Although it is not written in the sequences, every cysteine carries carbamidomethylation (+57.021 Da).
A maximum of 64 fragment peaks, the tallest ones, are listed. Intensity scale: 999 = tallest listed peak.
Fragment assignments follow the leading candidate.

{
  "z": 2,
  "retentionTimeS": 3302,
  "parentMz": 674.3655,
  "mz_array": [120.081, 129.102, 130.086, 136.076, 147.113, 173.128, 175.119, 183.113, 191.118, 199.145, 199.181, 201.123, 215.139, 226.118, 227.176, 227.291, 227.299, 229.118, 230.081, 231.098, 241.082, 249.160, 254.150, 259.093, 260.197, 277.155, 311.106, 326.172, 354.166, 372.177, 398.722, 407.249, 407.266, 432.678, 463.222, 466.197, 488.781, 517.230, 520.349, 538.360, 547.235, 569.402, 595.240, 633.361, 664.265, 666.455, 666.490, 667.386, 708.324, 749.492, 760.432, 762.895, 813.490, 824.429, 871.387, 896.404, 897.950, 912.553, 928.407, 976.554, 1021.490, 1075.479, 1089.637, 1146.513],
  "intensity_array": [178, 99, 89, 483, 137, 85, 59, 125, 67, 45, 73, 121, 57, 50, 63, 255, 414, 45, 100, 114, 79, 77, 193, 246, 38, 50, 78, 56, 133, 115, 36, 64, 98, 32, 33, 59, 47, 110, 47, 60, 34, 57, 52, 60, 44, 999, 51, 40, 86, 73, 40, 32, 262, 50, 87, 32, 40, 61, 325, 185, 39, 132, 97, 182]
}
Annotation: y1+ +K = 147.113; y2+ +I = 260.197; y5+ +PLV = 569.402; y6+ +P = 666.455; y7+ +M[Oxidation] = 813.490; y7++ = 407.249; y8+ +Y = 976.554; y8++ = 488.781; y9+ +L = 1089.637; b2+ +EE = 259.093; b3+ +L = 372.177; y1-H2O+ = 129.102; y1-NH3+ = 130.086; y7-CH4SO+ = 749.492; y8-CH4SO+ = 912.553; b2-H2O+ = 241.082; b3-H2O+ = 354.166; b4-H2O+ = 517.230; b5-H2O+ = 664.265; a2+ = 231.098; internal LY-CO = 249.160; internal LY = 277.155; internal YM[Oxidation] = 311.106; internal PPLV = 407.266; internal PPLVI = 520.349; Imm-Y = 136.076
Match: EELYM[Oxidation]PPLVIK
Confidence: 0.99
Chemical formula: C63H102N12O18S | Precursor error: +0.6 ppm | Explained intensity: 53% | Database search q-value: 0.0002 | Species: Homo sapiens | Precursor neutral mass: 1346.716 Da | Residues the ladder does not order: P7-V9

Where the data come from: Sample species: Homo sapiens. Cleavage enzyme: trypsin. Spectra from Orbitrap Exploris 480, fragmentation method HCD.